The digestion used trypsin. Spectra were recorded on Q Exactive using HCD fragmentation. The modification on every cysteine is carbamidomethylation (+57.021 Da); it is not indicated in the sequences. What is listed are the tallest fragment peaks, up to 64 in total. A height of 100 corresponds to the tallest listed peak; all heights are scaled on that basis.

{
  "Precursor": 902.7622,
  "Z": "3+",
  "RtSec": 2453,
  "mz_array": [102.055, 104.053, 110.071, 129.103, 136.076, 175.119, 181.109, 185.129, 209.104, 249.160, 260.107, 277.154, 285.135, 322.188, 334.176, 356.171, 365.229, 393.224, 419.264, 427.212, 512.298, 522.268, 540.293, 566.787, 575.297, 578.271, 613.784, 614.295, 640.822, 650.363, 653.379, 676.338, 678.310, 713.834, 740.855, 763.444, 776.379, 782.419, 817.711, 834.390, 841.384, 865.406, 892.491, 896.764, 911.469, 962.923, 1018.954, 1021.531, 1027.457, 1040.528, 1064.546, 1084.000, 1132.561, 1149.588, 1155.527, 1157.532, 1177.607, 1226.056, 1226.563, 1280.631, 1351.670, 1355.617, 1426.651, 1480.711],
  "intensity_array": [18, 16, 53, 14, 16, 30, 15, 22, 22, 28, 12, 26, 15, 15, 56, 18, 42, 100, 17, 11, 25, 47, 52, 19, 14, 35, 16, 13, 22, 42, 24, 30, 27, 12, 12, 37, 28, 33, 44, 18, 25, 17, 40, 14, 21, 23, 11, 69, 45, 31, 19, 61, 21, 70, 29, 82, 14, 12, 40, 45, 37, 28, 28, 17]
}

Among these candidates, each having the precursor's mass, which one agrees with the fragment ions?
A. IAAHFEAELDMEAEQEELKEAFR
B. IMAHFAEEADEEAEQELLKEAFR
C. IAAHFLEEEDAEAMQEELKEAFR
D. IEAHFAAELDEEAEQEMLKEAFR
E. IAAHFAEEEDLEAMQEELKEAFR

Answer: C
Matching b and y ions: 15 for A, 7 for B, 35 for C, 19 for D and 27 for E.

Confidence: 99%
Identified fragments: 175.119: y1 +R | 322.188: y2 +F | 522.268: y4 +EA | 650.363: y5 +K | 763.444: y6 +L | 892.491: y7 +E | 1021.531: y8 +E | 1149.588: y9 +Q | 575.297: y9²⁺ | 1280.631: y10 +M | 640.822: y10²⁺ | 1351.670: y11 +A | 676.338: y11²⁺ | 1480.711: y12 +E | 740.855: y12²⁺ | 776.379: y13²⁺ +A | 962.923: y16²⁺ +EED | 1027.457: y17²⁺ +E | 1084.000: y18²⁺ +L | 1226.056: y20²⁺ +HF | 817.711: y20³⁺ | 841.384: y21³⁺ +A | 185.129: b2 +IA | 393.224: b4 +AH | 540.293: b5 +F | 653.379: b6 +L | 782.419: b7 +E | 911.469: b8 +E | 1155.527: b10 +ED | 578.271: b10²⁺ | 1226.563: b11 +A | 613.784: b11²⁺ | 1355.617: b12 +E | 678.310: b12²⁺ | 1426.651: b13 +A | 713.834: b13²⁺ | 1157.532: b20²⁺ | 1132.561: y9-NH3 | 566.787: y9-NH3²⁺ | 1018.954: y17-NH3²⁺ | 365.229: a4 | 512.298: a5 | 896.764: parent-H2O³⁺ | 181.109: int. AH-CO | 209.104: int. AH | 260.107: int. MQ | 285.135: int. HF | 356.171: int. AHF | 427.212: int. AAHF | 102.055: immonium E | 104.053: immonium M | 110.071: immonium H